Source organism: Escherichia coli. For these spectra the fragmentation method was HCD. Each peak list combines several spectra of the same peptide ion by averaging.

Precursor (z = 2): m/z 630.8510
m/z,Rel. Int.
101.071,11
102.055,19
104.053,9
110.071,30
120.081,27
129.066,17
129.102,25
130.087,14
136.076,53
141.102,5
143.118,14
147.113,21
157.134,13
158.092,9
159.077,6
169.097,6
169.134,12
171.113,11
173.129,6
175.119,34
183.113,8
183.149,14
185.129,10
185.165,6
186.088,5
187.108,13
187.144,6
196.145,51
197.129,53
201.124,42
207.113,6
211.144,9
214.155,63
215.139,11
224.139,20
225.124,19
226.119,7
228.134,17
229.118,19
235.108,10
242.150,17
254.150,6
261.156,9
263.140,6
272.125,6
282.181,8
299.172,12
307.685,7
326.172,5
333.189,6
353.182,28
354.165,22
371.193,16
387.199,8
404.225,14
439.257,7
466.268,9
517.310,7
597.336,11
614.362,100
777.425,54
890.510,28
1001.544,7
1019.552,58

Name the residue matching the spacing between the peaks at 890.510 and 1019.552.
Delta = 129.042; match: glutamate (E) (residue mass 129.043).

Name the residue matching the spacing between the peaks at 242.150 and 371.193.
Gap 129.043: glutamate (E), residue mass 129.043.

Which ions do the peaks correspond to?
y1	175.119
y3	333.189
y4	404.225
y5	517.310
y6	614.362
y6^2	307.685
y7	777.425
y8	890.510
y9	1019.552
b2	242.150
b3	371.193
y1-17	158.092
y4-17	387.199
y6-17	597.336
y6-17^2	299.172
y9-18	1001.544
b2-18	224.139
b2-17	225.124
b3-18	353.182
b3-17	354.165
b4-18	466.268
a1	101.071
a2	214.155
int. AG	129.066
int. IA-28	157.134
int. GT	159.077
int. PI-28	183.149
int. IA	185.129
int. PI	211.144
int. PIA	282.181
imm E	102.055
imm Y	136.076

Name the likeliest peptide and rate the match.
{"QIEIYPIAGTR": 0.99}

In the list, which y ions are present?
y1, y3, y4, y5, y6, y7, y8 and y9.

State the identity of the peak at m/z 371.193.
It is b3 at m/z 371.193: the first 3 residues (QIE), charge 1+.